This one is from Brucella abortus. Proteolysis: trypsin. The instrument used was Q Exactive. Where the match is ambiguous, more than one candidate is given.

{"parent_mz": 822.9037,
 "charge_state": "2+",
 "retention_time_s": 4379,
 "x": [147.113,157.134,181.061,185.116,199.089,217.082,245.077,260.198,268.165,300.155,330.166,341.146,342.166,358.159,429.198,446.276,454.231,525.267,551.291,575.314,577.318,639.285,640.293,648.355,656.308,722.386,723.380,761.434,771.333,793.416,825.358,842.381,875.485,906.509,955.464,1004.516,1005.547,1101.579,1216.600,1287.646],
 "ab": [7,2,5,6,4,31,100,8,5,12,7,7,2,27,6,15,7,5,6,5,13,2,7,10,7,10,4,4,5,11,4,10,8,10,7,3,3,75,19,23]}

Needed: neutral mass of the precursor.
Take the m/z, subtract 1.00728, multiply what remains by 2, and you get 1643.793 Da.

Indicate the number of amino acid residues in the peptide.
Length: 14 residues.

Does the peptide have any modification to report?
No reportable modification.

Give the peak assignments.
245.077 is b2, 1101.579 is y9, 217.082 is a2, 358.159 is b3, 1287.646 is y11, 1216.600 is y10, 446.276 is y3, 577.318 is y4, 300.155 is int(IAD), 648.355 is y5, 260.198 is y2, 875.485 is y7, 454.231 is int(PENL), 147.113 is y1, 341.146 is int(PEN), 330.166 is a3, 656.308 is int(PENLAM), 429.198 is b4, 551.291 is y9^2+, 525.267 is int(PENLA), 761.434 is y6, 1004.516 is y8

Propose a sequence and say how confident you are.
DEIADPENLAMWLK
ID confidence: confident

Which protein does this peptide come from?
Fumarylacetoacetate hydrolase family protein (BruAb1_0239, Q57FD8), residues 189 to 202.